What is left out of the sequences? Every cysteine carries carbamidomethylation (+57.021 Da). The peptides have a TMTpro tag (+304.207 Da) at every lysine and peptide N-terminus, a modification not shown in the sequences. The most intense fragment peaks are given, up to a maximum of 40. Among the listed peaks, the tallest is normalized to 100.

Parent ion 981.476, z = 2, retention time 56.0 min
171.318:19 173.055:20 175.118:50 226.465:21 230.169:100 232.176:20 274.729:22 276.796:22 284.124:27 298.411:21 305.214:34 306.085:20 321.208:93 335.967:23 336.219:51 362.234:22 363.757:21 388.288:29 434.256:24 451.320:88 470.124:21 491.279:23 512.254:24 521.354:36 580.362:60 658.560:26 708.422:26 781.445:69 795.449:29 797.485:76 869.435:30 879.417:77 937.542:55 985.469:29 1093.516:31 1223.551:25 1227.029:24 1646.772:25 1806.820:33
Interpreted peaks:
  305.214 cleaved tag
  362.234 b1+
  451.320 y1+
  491.279 b2+
  580.362 y2+
  869.435 y4+
  879.417 b5+
  1093.516 b7+
Ranking:
* GECIDVDECEK, confident
Calculated monoisotopic mass: 1960.9367 Da; Intensity explained: 25%; Source protein: Fibrillin-1 (FBN1, P35555); Organism: Homo sapiens; Neutral mass: 1960.937 Da; Residues the ladder does not order: C3-D5, V6-D7, E8-C9

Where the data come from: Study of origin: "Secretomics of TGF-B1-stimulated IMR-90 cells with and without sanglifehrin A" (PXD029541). The origin of the sample is Homo sapiens. The sample: strain: IMR-90; material: lung fibroblast culture supernatant (secretome); method: TMT multiplexed, Orbitrap Fusion Lumos; extract: tryptic peptides. The proteins were cleaved with trypsin.